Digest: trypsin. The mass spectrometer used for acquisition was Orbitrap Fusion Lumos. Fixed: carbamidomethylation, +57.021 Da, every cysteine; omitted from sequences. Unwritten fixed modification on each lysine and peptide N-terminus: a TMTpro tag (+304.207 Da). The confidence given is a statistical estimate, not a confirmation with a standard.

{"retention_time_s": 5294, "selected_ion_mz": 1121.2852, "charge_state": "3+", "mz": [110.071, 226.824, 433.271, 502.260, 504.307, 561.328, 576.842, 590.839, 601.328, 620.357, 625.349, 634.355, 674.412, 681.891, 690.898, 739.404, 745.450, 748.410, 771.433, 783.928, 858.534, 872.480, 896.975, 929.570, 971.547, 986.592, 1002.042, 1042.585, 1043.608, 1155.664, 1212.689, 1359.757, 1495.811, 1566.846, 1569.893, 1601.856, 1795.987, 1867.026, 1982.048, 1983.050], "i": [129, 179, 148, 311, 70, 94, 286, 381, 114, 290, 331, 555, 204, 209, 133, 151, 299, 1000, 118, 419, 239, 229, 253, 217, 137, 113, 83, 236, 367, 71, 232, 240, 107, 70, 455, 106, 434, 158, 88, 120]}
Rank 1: QAGIALAGGHSIDAPEPIFGLAVTGIVPTER
Match probability: 0.99
Alternatives: none close
PTMs: only the fixed ones
Molecular formula: C145[13C]7H246N38[15N]2O45
Calculated mass: 3360.8366 Da
Error: -0.9 ppm
Intensity explained: 91%
Cleavages seen: 24 of 30
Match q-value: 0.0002
Order not fixed by the main ion series: P15-E16, P17-I18, G25-I26, P28-R31
Annotated peaks: 502.26 (y4) | 601.33 (y5) | 771.43 (y7) | 872.48 (y8) | 971.55 (y9) | 1042.59 (y10) | 1155.66 (y11) | 1212.69 (y12) | 1359.76 (y13) | 1569.89 (y15) | 1795.99 (y17) | 1867.03 (y18) | 1982.05 (y19) | 433.27 (b1) | 504.31 (b2) | 561.33 (b3) | 674.41 (b4) | 745.45 (b5) | 858.53 (b6) | 929.57 (b7) | 986.59 (b8) | 1043.61 (b9) | 590.84 (b10^2+) | 634.36 (b11^2+) | 690.90 (b12^2+) | 1495.81 (b13) | 748.41 (b13^2+) | 1566.85 (b14) | 783.93 (b14^2+) | 896.98 (b16^2+) | 1002.04 (b18^2+) | 625.35 (b11-H2O^2+) | 681.89 (b12-H2O^2+) | 739.40 (b13-H2O^2+) | 110.07 (imm. H) | 1983.05 (y19 M+1)